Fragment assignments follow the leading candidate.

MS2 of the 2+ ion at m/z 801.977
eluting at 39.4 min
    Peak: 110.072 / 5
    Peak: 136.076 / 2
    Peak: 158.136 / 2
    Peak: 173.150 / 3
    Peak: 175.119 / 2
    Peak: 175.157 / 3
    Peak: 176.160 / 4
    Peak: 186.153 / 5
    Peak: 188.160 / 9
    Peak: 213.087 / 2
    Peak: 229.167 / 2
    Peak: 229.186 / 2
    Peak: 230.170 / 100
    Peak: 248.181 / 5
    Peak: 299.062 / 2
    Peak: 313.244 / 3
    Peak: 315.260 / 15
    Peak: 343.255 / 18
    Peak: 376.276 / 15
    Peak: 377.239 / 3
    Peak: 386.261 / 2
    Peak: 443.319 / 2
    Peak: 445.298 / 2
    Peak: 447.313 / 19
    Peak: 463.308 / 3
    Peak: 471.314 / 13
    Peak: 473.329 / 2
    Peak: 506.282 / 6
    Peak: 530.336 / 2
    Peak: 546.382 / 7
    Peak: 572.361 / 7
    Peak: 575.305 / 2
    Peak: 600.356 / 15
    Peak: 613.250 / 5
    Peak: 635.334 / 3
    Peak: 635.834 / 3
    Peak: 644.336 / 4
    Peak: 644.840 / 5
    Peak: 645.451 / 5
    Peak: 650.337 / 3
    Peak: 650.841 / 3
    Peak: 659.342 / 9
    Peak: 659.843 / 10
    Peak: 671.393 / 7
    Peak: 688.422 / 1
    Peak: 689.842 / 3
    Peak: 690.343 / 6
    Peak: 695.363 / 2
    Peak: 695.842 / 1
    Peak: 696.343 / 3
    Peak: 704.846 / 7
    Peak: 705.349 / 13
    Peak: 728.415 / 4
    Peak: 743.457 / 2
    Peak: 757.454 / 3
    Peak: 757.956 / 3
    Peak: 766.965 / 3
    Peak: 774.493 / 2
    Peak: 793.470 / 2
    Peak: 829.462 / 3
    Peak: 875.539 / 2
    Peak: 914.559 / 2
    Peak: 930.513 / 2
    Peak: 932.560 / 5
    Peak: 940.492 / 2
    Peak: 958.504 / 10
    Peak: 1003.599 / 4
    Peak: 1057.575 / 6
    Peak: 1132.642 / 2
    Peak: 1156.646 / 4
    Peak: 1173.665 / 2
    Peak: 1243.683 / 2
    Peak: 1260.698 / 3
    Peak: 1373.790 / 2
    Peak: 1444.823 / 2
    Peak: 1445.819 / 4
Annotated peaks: 447.313 (y2) | 546.382 (y3) | 645.451 (y4) | 774.493 (y5) | 875.539 (y6) | 932.560 (y7) | 1003.599 (y8) | 1132.642 (y9) | 1260.698 (y10) | 343.255 (b1) | 471.314 (b2) | 600.356 (b3) | 671.393 (b4) | 728.415 (b5) | 829.462 (b6) | 958.504 (b7) | 1057.575 (b8) | 1156.646 (b9) | 757.454 (b10²⁺) | 914.559 (y7-H2O) | 1243.683 (y10-NH3) | 940.492 (b7-H2O) | 315.260 (a1) | 443.319 (a2) | 572.361 (a3) | 930.513 (a7) | 793.470 (prec-NH3²⁺) | 230.170 (whole tag) | 757.956 (b10²⁺ isotope)
Proposed sequence: (+229.16)-IQEAGTEVVK(+229.16)A
Match confidence: 0.99
Modifications: a TMT 6/10/11-plex tag on the N-terminus and a TMT 6/10/11-plex tag on K10; Chemical formula: C65[13C]8H125N15[15N]2O22; Matched intensity: 59%; Bond coverage: 10 of 10; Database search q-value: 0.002; Source protein: Malate dehydrogenase, mitochondrial (Mdh2, P08249); Position in protein: 230-240; Peptide ends: one end was not made by the enzyme; Residues whose order the peaks leave open: none

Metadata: The sample analysed here came from Mus musculus. Proteome profiling of tibialis anterior muscle from wild-type C57BL/6 mice and two dystrophin-deficient Duchenne muscular dystrophy models (mdx and mdx52) at three ages, with three mice per group. Each age was analysed as one TMT10 set containing all three genotypes, then fractionated by peptide isoelectric focusing. Recorded for this sample: strain: C57BL/6 background; material: tibialis anterior muscle; health: mixed: healthy and Duchenne muscular dystrophy models; time: 16 weeks of age; multiplexed genotypes: wild type, mdx, mdx52 (3 mice each); fraction: IEF fraction 49. The proteins had been digested by trypsin. Fragmentation by HCD; spectra measured on Q Exactive.